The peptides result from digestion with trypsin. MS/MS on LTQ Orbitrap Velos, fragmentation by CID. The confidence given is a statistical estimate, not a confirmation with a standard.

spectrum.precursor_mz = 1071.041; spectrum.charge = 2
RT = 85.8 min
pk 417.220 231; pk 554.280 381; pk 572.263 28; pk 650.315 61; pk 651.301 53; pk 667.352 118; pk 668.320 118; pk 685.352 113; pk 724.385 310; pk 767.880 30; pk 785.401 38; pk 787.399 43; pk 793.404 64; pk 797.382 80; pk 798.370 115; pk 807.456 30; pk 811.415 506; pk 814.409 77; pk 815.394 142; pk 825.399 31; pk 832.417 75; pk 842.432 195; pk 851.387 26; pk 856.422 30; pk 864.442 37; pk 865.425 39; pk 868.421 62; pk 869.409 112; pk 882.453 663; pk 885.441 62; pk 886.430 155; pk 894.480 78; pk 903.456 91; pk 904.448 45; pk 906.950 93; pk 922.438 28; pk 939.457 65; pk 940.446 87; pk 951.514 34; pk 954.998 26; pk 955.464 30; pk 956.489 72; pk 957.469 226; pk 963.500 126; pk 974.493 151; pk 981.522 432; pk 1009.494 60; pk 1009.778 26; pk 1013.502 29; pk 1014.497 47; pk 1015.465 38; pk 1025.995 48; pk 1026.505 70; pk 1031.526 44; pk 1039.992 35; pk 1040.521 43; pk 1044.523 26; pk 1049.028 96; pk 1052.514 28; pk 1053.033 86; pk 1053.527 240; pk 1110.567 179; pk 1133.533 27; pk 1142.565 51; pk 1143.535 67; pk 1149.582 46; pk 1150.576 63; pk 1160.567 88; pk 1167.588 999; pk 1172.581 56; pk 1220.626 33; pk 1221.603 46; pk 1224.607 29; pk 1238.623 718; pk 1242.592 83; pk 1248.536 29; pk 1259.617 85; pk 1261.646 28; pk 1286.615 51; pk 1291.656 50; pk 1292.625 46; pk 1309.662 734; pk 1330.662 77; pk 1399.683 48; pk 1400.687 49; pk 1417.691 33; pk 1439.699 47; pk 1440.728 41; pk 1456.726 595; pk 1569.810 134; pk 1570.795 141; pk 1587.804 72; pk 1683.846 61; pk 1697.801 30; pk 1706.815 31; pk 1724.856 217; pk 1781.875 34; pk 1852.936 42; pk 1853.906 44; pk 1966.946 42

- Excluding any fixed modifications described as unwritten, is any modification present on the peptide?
  No modification to report.

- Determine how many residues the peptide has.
  Residue count: 21.

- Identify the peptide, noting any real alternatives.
  TNLENLFAAGEVASGLHGANR (confidence 99%)

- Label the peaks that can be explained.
  1167.59: y_12
1309.66: y_14
1238.62: y_13
882.45: y_9
1456.73: y_15
811.42: y_8
981.52: y_10
554.28: y_5
724.39: y_7
417.22: y_4
957.47: b_9-NH3
1724.86: b_17
842.43: y_17 2+
1110.57: y_11
886.43: b_8-NH3
974.49: b_9
815.39: b_7-NH3
1570.80: b_16-NH3
1569.81: y_16
963.50: y_19 2+
667.35: y_6
668.32: b_6-NH3
685.35: b_6
906.95: y_18 2+
903.46: b_8
1160.57: b_11
1259.62: b_12
1242.59: b_12-NH3
1330.66: b_13
814.41: b_7-H2O
832.42: b_7
956.49: b_9-H2O
1587.80: b_16
1143.54: b_11-NH3
793.40: y_8-H2O
1150.58: y_12-NH3
885.44: b_8-H2O
1683.85: y_17
1291.66: y_14-H2O
1400.69: b_14-NH3
1399.68: b_14-H2O
1439.70: y_15-NH3
1014.50: b_10-NH3
1221.60: y_13-NH3
1149.58: y_12-H2O
1292.63: y_14-NH3
1031.53: b_10
1966.95: b_20
1852.94: b_19
865.43: y_9-NH3
785.40: y_16 2+
864.44: y_9-H2O
1781.88: b_18
1220.63: y_13-H2O
1417.69: b_14
1013.50: b_10-H2O
572.26: b_5

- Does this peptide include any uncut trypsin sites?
  No site was missed.

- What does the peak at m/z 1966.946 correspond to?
  The ion b_20 gives the peak at m/z 1966.946; it corresponds to the first 20 residues (TNLENLFAAGEVASGLHGAN), charge 1+.

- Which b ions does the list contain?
  b5, b6, b7, b8, b9, b10, b11, b12, b13, b14, b16, b17, b18, b19 and b20.

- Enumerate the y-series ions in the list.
  y4, y5, y6, y7, y8, y9, y10, y11, y12, y13, y14, y15, y16, y17, y18 and y19.